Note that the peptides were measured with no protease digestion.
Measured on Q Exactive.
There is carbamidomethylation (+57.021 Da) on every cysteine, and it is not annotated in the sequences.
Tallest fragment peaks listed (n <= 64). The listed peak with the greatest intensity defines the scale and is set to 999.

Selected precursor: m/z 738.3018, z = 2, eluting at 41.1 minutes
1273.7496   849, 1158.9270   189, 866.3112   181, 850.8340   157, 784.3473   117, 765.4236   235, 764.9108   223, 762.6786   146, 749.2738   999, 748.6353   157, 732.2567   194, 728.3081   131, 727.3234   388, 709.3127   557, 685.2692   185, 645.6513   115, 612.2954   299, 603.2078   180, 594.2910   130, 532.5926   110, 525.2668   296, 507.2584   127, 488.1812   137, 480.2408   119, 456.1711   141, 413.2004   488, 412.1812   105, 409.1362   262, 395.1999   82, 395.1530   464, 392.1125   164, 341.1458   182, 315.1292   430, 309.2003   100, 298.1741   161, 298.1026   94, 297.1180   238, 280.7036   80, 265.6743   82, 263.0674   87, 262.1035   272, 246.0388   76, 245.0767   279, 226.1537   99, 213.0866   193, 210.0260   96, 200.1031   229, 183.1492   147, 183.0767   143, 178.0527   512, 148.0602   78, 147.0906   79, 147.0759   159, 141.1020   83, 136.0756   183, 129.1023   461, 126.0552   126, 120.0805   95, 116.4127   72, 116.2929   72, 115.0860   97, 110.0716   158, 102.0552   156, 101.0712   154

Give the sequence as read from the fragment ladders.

The precursor is at m/z 738.3018, its charge is 2+, and its neutral mass is 1474.589 Da.

y ions, from the C-terminus, starting at water plus a proton (19.018):
y1 148.0602: +129.0424 = E
y2 262.1035: +114.0433 = N
y3 409.1362: +147.0327 = M(+15.99)
y? 749.2738: +340.1376 = a stretch that the mass alone does not identify
How far from the last y ion to MH+? 726.32 = a stretch that the mass alone does not identify

Stepping through the b ions from the N-terminus, beginning from a proton (1.007):
b2 200.1031: +199.0958 = a gap that fits A + Q (order open)
b3 315.1292: +115.0261 = D
b4 412.1812: +97.0520 = P
b5 525.2668: +113.0856 = L/I
b6 612.2954: +87.0286 = S
b7 727.3234: +115.0280 = D

Together the steps give (199.0958 Da)DPLSD(340.1376 Da)M[Oxidation]NE, with each open stretch written as its mass. Leu and Ile weigh the same, so both are written L.

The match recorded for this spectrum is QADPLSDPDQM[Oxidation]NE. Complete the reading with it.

199.0958: QA, 199.096 by calculation
340.1376: PDQ, 340.138 by calculation
The peptide's calculated mass is 1474.588 Da.

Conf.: 99%
Fragment assignments:
- 148.0602: y1
- 262.1035: y2
- 409.1362: y3
- 749.2738: y6
- 200.1031: b2
- 315.1292: b3
- 412.1812: b4
- 525.2668: b5
- 612.2954: b6
- 727.3234: b7
- 245.0767: y2-NH3
- 392.1125: y3-NH3
- 732.2567: y6-NH3
- 183.0767: b2-NH3
- 297.1180: b3-H2O
- 298.1026: b3-NH3
- 395.1530: b4-NH3
- 507.2584: b5-H2O
- 594.2910: b6-H2O
- 709.3127: b7-H2O
- 101.0712: a1
- 213.0866: int DP
- 298.1741: int PLS
- 341.1458: int PDQ
- 413.2004: int DPLS
- 456.1711: int DPDQ
- 488.1812: int PDQM[Oxidation]
- 102.0552: E immonium